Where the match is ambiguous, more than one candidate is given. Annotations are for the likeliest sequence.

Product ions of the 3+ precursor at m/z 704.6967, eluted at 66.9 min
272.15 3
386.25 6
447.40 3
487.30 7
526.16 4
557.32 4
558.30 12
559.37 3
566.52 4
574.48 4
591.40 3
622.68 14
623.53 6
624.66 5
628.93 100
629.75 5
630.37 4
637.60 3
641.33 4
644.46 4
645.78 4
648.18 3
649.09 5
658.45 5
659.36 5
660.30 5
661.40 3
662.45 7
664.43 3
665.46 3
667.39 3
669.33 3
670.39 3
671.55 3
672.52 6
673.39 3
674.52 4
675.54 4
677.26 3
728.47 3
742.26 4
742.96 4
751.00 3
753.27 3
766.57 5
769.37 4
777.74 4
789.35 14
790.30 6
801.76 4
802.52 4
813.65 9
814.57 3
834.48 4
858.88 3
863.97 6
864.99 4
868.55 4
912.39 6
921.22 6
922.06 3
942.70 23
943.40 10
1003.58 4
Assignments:
272.15	y2
386.25	y3
487.30	y4
558.30	y5
789.35	y7
658.45	y12++
942.70	y18++
628.93	y18+++
868.55	b9
813.65	b16++
863.97	b17++
622.68	y11++ or y18-H2O+++
559.37	y5 isotope
790.30	y7 isotope
Interpretation: DIPALAESALKDVC[Carbamidomethyl]AATNPR (confidence 0.99)
Mods: carbamidomethylation on C14 | Molecular formula: C89H150N26O31S | Precursor mass error: +0.1 ppm | Matched intensity: 51% | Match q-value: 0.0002 | Protein: Alcohol dehydrogenase 4 (TCDM_02375, V5BRQ8) | Position in protein: 358-377 | Taxon: Trypanosoma cruzi | Neutral mass: 2111.068 Da | Residues whose order the peaks leave open: D1-I2, P3-S8, L10-V13, C14-A15, P19-R20

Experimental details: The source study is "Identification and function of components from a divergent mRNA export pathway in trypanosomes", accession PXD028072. Source organism: Trypanosoma cruzi Dm28c. Recorded for this sample: strain: Dm28c; genotype: wild type. Proteins were digested with trypsin. Instrument for these spectra: LTQ Orbitrap XL ETD. Fragment tolerance: 0.5 m/z.